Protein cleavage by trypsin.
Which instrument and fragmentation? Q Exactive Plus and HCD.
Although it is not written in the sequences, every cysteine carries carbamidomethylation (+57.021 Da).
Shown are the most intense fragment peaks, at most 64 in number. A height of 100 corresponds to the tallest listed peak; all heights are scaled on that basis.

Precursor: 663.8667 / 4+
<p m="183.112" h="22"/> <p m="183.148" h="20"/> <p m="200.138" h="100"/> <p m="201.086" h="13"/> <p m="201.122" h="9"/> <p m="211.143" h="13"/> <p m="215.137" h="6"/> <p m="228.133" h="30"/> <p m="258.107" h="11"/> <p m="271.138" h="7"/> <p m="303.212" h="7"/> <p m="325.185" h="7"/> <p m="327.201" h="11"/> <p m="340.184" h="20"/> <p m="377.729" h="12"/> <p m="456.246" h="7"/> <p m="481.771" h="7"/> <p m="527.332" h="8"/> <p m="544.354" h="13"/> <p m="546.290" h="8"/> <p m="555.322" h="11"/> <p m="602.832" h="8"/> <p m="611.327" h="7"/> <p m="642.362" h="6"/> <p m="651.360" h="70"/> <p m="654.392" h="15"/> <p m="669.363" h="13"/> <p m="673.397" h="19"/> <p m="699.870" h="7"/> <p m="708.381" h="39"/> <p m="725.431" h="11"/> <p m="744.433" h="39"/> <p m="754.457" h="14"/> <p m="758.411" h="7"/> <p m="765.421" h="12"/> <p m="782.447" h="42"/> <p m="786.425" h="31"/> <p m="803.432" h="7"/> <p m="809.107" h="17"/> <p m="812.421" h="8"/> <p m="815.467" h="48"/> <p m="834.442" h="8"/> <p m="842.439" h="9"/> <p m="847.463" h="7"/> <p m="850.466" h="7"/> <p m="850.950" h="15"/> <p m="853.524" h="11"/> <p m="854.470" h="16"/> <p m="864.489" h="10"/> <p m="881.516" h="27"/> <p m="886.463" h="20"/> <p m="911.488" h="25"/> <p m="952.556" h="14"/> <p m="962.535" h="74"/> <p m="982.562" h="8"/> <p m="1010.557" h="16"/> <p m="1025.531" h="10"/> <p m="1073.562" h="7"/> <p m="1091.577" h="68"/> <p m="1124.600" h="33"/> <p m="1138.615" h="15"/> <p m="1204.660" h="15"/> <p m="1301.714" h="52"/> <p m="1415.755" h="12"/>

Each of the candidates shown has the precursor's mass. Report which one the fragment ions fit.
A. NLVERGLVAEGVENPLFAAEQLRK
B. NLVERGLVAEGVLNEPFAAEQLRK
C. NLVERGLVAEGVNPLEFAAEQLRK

The answer is C. b and y ions with a match: 21 for A, 21 for B and 27 for C.

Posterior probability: 0.99
Assignments: 303.212 = y2; 544.354 = y4; 673.397 = y5; 744.433 = y6; 815.467 = y7; 962.535 = y8; 481.771 = y8²⁺; 1091.577 = y9; 546.290 = y9²⁺; 1204.660 = y10; 602.832 = y10²⁺; 1301.714 = y11; 651.360 = y11²⁺; 1415.755 = y12; 708.381 = y12²⁺; 786.425 = y14²⁺; 850.950 = y15²⁺; 886.463 = y16²⁺; 809.107 = y22³⁺; 228.133 = b2; 327.201 = b3; 456.246 = b4; 669.363 = b6; 782.447 = b7; 881.516 = b8; 952.556 = b9; 1138.615 = b11; 1073.562 = y9-H2O; 699.870 = y12-NH3²⁺; 842.439 = y15-NH3²⁺; 765.421 = b7-NH3; 864.489 = b8-NH3; 200.138 = a2; 754.457 = a7; 853.524 = a8; 183.148 = int. PL-CO; 201.086 = int. AE; 211.143 = int. PL; 258.107 = int. EQ; 271.138 = int. GVN; 325.185 = int. NPL; 340.184 = int. PLE